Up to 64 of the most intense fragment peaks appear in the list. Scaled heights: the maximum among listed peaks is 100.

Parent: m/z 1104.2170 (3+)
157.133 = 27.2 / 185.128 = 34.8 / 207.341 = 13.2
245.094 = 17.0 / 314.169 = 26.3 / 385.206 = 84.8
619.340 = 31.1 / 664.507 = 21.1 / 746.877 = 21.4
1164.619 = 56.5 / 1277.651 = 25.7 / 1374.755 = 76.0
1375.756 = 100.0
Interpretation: AIEAIMDGFRVM(ox)PM(ox)AEAAPLGDLFITVTGNK
Probability: 20%
Next best: AIEAIM(ox)DGFRVMPM(ox)AEAAPLGDLFITVTGNK, 20%; AIEAIM(ox)DGFRVM(ox)PMAEAAPLGDLFITVTGNK, 20%
These differ only in where the modification sits.
Precursor neutral mass: 3309.629 Da
Peak annotations for the leading candidate: 157.133 is a2 | 185.128 is b2 | 245.094 is internal-M(ox)P | 314.169 is b3 | 385.206 is b4 | 619.340 is y6 | 1164.619 is y11 | 1374.755 is y13 | 1375.756 is y13 isotope

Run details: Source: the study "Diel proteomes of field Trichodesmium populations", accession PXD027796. Experimental condition: organism: Trichodesmium; material: colonies of mixed morphology; setting: open ocean surface, subtropical Atlantic; extract: SDS protein extract, tryptic digest. Protease for the digest: trypsin. Spectrometer: Q Exactive HF.